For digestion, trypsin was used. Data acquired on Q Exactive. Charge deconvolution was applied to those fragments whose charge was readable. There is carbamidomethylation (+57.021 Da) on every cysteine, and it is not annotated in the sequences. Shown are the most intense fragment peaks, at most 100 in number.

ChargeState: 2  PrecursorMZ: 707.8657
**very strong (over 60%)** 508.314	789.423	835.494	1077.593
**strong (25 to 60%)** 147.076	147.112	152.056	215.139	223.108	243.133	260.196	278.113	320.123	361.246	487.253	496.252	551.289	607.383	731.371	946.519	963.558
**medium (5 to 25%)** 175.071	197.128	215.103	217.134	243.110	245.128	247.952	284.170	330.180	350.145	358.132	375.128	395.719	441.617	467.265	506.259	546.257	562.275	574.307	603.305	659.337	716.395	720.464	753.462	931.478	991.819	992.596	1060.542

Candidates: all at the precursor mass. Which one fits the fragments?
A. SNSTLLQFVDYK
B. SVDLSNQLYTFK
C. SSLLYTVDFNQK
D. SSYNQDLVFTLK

It is D, SSYNQDLVFTLK. Per candidate, the matched b and y ions number 1 for A, 1 for B, 2 for C and 10 for D.

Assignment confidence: almost certain, 99%
Matched peaks: 147.076: a(2), 147.112: y(1), 175.071: b(2), 197.128: int(TL-H2O), 215.139: int(TL), 243.110: int(NQ), 260.196: y(2), 278.113: int(YN), 320.123: b(3)-H2O, 361.246: y(3), 508.314: y(4), 607.383: y(5), 720.464: y(6), 835.494: y(7), 946.519: y(8)-NH3, 963.558: y(8), 1077.593: y(9)